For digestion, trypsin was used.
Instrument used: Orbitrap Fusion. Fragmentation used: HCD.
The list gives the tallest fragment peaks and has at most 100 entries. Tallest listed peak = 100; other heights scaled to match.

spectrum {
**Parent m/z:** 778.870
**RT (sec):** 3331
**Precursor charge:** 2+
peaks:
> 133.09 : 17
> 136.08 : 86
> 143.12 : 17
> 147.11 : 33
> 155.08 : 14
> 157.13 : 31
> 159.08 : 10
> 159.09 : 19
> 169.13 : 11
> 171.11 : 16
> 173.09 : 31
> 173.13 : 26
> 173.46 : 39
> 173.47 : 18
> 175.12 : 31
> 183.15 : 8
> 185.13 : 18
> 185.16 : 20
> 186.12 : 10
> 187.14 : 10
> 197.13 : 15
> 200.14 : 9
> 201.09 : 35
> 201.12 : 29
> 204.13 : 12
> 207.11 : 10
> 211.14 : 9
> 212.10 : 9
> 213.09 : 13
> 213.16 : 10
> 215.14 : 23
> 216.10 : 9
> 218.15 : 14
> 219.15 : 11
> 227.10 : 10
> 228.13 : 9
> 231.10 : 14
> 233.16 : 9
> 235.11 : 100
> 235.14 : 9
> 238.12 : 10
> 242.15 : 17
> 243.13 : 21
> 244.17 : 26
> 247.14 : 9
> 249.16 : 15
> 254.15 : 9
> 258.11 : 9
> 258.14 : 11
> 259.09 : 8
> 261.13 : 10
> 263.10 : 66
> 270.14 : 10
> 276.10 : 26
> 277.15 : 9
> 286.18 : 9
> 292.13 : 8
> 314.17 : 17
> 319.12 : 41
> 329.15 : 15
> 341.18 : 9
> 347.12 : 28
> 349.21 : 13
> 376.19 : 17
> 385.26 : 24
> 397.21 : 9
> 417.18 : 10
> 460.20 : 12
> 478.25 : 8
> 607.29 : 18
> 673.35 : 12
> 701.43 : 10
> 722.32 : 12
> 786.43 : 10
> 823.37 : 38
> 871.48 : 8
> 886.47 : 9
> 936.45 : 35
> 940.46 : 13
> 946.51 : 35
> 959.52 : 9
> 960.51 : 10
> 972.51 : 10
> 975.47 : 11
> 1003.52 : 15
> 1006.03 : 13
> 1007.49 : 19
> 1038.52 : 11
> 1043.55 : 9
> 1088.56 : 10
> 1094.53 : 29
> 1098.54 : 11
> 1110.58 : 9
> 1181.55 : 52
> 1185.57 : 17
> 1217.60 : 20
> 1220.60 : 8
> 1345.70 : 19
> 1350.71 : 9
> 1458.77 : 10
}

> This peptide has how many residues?
14 amino acid residues.

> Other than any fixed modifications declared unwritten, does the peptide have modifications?
None.

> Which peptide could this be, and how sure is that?
* DFISSAITDEETTK - very strong, 99%

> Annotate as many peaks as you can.
235.11,a(2)
263.10,b(2)
1181.55,y(11)
823.37,y(7)
936.45,y(8)
147.11,y(1)
1094.53,y(10)
1007.49,y(9)
607.29,y(5)
376.19,b(3)
349.21,y(3)
722.32,y(6)
286.18,int AIT
478.25,y(4)

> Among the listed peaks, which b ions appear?
b2 and b3.

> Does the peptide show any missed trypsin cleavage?
No, none.

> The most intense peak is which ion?
m/z 235.11: a(2), the first 2 residues (DF), charge 1+, minus CO.

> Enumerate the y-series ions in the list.
y1, y3, y4, y5, y6, y7, y8, y9, y10 and y11.